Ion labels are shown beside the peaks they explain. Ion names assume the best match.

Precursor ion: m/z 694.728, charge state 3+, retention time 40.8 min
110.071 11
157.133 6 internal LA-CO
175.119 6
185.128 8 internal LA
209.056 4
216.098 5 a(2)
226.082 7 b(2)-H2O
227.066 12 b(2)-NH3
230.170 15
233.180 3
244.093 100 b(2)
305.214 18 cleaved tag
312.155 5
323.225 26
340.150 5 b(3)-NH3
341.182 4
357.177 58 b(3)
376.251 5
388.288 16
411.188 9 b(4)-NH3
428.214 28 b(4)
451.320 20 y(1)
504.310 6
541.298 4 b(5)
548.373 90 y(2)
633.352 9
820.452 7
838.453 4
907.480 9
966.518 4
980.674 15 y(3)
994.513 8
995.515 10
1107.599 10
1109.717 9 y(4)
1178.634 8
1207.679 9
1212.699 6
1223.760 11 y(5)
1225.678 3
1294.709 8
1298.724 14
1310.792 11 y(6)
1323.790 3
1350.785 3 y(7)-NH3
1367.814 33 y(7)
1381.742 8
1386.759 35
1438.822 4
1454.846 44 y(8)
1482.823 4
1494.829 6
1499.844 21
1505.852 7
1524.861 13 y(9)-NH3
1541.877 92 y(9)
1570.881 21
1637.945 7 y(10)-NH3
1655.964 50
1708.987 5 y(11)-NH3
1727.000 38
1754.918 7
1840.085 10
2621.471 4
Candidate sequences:
1) DQLALSSGSNEK(+304.21)PK(+304.21)	very high
PTMs: a TMTpro tag on K12 and a TMTpro tag on K14; Calculated monoisotopic mass: 2081.1614 Da; Explained intensity: 59%; Measured neutral mass: 2081.162 Da; Residues the ladder does not order: D1-Q2

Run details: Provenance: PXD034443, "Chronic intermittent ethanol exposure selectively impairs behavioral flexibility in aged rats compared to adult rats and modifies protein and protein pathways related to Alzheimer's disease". In terms of species, the sample is from Rattus norvegicus. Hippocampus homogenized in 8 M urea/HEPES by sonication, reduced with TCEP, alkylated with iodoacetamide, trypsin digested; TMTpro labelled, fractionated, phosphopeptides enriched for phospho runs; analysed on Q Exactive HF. Digestion of the proteins employed trypsin. Instrument of acquisition: Q Exactive HF.